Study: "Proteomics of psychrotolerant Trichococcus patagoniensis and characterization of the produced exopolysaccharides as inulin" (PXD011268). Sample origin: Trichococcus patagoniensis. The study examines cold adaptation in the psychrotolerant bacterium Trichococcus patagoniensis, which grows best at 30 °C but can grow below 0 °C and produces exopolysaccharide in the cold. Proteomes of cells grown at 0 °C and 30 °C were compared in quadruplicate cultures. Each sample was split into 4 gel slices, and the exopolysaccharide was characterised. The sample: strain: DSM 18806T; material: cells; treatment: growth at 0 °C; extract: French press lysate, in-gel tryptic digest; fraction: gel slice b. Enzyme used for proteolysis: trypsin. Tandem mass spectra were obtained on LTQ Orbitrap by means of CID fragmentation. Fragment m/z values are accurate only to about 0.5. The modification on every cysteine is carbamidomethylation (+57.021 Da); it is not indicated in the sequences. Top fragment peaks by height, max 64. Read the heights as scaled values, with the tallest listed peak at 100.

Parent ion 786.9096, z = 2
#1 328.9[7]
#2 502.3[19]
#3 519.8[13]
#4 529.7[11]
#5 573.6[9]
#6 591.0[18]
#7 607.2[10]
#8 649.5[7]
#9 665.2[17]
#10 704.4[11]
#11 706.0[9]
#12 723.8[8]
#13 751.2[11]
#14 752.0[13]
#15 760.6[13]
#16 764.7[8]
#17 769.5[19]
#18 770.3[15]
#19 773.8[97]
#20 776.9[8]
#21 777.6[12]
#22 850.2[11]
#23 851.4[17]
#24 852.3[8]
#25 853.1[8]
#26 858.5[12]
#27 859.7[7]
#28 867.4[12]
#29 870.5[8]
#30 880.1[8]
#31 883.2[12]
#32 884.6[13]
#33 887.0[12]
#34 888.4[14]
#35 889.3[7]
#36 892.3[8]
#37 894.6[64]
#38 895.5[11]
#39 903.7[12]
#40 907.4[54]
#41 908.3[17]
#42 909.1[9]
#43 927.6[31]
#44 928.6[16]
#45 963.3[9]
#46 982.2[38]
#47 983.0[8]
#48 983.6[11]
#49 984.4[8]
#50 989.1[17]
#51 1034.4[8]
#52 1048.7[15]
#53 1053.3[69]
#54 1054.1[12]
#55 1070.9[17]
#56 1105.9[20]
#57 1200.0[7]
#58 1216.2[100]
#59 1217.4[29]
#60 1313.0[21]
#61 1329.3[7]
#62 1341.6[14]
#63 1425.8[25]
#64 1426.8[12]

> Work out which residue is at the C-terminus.
The residue is lysine (K).

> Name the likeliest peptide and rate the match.
ATAIYADAMYELLK (prob. 0.99)

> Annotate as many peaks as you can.
a4 328.9, y4 502.3, b5 519.8, b6 591.0, y5 665.2, b7 706.0, y13++ 751.2, p-H2O++ 777.6, y7-NH3 850.2, y7 867.4, a9 880.1, y8 982.2, y8 isotope 983.0, y9 1053.3, y9 isotope 1054.1, y10 1216.2, y10 isotope 1217.4, y11 1329.3